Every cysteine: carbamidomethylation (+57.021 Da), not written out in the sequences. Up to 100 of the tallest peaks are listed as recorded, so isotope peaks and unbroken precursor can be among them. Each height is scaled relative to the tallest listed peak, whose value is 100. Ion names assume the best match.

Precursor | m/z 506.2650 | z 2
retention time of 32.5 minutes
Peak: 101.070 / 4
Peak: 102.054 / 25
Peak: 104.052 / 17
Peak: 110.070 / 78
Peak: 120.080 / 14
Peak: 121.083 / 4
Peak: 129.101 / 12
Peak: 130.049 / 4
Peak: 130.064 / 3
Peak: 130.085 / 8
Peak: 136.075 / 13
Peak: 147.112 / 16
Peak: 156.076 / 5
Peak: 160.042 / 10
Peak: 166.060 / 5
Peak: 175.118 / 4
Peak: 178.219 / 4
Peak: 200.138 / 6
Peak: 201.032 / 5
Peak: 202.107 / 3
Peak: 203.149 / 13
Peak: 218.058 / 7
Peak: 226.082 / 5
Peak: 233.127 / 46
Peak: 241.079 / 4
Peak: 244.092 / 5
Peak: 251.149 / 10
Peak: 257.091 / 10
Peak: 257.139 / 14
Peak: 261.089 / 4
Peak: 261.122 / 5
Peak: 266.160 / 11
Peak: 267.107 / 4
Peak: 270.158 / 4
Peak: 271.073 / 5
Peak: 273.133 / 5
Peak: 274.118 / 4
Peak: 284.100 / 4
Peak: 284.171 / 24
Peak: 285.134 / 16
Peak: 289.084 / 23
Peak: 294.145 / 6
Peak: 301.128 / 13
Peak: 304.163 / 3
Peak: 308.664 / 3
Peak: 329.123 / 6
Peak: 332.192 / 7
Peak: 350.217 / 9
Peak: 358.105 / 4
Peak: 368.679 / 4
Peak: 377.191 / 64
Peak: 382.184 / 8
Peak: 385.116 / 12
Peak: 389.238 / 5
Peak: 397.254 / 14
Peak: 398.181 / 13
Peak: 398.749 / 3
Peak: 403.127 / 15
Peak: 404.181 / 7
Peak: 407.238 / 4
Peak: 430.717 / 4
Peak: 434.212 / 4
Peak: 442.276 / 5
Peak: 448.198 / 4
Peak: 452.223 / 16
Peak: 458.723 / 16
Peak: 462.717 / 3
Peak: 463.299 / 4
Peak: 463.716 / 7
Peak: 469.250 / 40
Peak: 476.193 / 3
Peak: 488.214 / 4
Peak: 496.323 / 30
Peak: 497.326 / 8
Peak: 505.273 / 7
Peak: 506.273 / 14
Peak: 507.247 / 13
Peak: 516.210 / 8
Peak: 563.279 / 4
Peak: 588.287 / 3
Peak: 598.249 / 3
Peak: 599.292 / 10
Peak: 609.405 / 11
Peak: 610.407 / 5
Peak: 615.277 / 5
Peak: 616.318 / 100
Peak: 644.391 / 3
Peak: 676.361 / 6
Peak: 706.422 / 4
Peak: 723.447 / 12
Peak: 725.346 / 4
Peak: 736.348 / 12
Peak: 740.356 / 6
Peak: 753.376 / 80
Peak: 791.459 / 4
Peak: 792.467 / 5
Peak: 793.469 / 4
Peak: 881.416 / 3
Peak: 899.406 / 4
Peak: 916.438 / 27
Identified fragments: y1 = 147.11, y2 = 284.17, y3 = 397.25, y4 = 496.32, y5 = 609.41, y6 = 723.45, b1 = 160.04, b2 = 289.08, b3 = 403.13, b4 = 516.21, b5 = 615.28, y1-H2O = 129.10, y1-NH3 = 130.09, y2-H2O = 266.16, y6-NH3 = 706.42, b2-H2O = 271.07, b3-H2O = 385.12, b5-NH3 = 598.25, a2 = 261.09, a4 = 488.21, int VLH = 350.22, int IVLH = 463.30, E immonium = 102.05, M immonium = 104.05, H immonium = 110.07, y4 iso1 = 497.33, y5 iso1 = 610.41
Proposed sequence: (fo)-MENIVLHK
Reliability: 0.75
Observed mass: 1010.515 Da

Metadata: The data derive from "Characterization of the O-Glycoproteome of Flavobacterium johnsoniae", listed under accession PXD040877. The sample analysed here came from Flavobacterium johnsoniae UW101. Digestion: trypsin. The spectra were recorded on Orbitrap Fusion Lumos.